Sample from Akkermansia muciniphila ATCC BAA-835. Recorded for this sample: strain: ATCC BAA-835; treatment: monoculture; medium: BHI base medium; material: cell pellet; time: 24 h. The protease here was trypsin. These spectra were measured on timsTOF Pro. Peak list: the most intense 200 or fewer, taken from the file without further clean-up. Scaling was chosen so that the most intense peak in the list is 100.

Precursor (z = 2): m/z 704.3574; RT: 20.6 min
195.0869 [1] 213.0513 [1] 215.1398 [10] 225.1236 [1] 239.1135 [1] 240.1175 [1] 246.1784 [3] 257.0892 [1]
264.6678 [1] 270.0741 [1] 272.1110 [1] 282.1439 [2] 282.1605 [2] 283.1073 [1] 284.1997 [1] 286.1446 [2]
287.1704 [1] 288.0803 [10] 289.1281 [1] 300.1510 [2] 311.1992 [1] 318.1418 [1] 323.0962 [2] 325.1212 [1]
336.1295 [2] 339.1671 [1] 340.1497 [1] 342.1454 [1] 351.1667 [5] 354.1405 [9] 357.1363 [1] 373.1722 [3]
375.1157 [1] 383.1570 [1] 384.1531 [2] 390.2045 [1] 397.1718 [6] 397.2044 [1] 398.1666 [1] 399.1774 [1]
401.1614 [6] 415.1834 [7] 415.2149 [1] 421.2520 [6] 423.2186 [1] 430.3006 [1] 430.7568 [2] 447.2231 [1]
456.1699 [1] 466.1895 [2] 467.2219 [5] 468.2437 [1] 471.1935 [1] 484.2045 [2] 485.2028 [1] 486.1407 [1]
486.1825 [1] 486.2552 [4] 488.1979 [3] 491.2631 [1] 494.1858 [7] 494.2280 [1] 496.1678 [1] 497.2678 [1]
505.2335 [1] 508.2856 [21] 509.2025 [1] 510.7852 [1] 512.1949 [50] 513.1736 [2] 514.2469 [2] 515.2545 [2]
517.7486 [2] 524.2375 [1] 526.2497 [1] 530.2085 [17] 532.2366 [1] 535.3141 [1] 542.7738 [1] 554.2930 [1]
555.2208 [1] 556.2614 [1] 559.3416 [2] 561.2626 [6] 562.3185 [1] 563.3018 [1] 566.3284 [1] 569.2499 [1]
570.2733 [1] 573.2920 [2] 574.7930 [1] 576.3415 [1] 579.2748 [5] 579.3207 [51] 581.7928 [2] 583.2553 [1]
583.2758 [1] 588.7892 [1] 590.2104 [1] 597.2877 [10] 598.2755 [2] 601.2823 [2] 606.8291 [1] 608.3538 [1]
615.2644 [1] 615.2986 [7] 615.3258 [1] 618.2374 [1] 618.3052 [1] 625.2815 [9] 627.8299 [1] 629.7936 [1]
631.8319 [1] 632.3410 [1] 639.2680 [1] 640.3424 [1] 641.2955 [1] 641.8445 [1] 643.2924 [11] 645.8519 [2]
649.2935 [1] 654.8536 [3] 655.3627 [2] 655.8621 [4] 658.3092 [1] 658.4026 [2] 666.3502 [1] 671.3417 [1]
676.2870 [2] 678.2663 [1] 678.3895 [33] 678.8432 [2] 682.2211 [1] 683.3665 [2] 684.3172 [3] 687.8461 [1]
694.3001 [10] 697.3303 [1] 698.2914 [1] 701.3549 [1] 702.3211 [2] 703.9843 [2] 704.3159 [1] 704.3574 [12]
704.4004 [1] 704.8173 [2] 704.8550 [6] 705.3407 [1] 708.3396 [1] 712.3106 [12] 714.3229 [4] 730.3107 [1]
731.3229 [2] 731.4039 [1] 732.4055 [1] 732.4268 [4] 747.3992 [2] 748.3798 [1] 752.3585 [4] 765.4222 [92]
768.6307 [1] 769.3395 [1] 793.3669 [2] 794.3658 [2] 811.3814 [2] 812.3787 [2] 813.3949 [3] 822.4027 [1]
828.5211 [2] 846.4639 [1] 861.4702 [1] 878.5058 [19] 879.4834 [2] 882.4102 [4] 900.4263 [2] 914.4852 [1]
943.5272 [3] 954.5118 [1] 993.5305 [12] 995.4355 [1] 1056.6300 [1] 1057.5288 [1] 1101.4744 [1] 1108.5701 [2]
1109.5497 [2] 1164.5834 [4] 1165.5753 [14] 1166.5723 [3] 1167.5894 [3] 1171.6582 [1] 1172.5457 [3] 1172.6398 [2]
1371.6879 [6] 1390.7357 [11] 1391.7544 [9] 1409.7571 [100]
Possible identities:
- ELGDDISVASFVR (99%)
Elemental formula: C61H98N16O22
Theoretical neutral mass: 1406.7042 Da
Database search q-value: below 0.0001
Organism: Akkermansia muciniphila
Peak labels:
a2 215.1398
b2-H2O 225.1236
b3-H2O 282.1439
int GDD 288.0803
b3 300.1510
b4-H2O 397.1718
int LGDD 401.1614
b4 415.1834
int DISV 415.2149
y3 421.2520
y8-H2O++ 430.7568
y4-NH3 491.2631
y9++ 497.2678
y4 508.2856
b5-H2O 512.1949
b5 530.2085
y5 579.3207
a6 615.2986
b6-H2O 625.2815
b6 643.2924
y6 678.3895
prec++ 704.3574
prec++ 13C 704.8550
b7-H2O 712.3106
b7 730.3107
y7-H2O 747.3992
y7 765.4222
b8-H2O 811.3814
b8-H2O 13C 812.3787
y8-NH3 861.4702
y8 878.5058
b9-H2O 882.4102
b9 900.4263
y9 993.5305
y10 1108.5701
y11 1165.5753
y11 13C 1166.5723